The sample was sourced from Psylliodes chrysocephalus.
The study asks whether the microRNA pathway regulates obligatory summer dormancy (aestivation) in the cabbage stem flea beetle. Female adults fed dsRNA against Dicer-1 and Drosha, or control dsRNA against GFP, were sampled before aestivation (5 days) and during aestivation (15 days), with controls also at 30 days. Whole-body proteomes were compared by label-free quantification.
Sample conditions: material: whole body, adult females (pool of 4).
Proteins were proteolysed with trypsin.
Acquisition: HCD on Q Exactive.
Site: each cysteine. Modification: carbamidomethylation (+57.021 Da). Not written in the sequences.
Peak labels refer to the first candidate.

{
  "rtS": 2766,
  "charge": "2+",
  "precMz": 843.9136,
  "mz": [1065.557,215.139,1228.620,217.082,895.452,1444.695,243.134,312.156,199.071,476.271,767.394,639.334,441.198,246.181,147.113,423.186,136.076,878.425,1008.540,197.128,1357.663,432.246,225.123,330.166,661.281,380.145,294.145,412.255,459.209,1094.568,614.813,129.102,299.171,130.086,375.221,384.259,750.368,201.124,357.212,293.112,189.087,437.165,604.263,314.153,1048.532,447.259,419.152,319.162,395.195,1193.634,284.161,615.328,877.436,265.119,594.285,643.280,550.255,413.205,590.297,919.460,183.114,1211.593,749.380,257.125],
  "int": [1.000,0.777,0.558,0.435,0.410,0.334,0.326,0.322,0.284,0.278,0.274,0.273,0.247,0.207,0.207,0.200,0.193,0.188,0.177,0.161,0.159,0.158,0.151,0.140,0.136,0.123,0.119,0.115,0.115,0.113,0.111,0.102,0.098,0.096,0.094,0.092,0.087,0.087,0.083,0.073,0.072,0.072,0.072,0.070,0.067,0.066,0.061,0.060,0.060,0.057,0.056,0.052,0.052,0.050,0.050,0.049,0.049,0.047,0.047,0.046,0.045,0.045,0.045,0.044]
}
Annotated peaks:
147.113 → y1
246.181 → y2
375.221 → y3
476.271 → y4
639.334 → y5
767.394 → y6
895.452 → y7
1008.540 → y8
1065.557 → y9
1228.620 → y10
614.813 → y10++
1357.663 → y11
1444.695 → y12
243.134 → b2
330.166 → b3
459.209 → b4
129.102 → y1-H2O
130.086 → y1-NH3
357.212 → y3-H2O
749.380 → y6-H2O
750.368 → y6-NH3
877.436 → y7-H2O
878.425 → y7-NH3
1048.532 → y9-NH3
1211.593 → y10-NH3
225.123 → b2-H2O
312.156 → b3-H2O
441.198 → b4-H2O
604.263 → b5-H2O
661.281 → b6-H2O
215.139 → a2
183.114 → internal LS-H2O
189.087 → internal SE-CO
199.071 → internal SE-H2O
201.124 → internal LS
217.082 → internal SE
257.125 → internal QQ
265.119 → internal YT
293.112 → internal EY
299.171 → internal GLQ
380.145 → internal SEY
437.165 → internal SEYG
136.076 → Imm-Y
Best match: ELSEYGLQQYTEVK
Estimated probability: 0.99
Chemical formula: C75H115N17O27
Monoisotopic mass: 1685.8148 Da
Error: -1.3 ppm
Precursor neutral mass: 1685.813 Da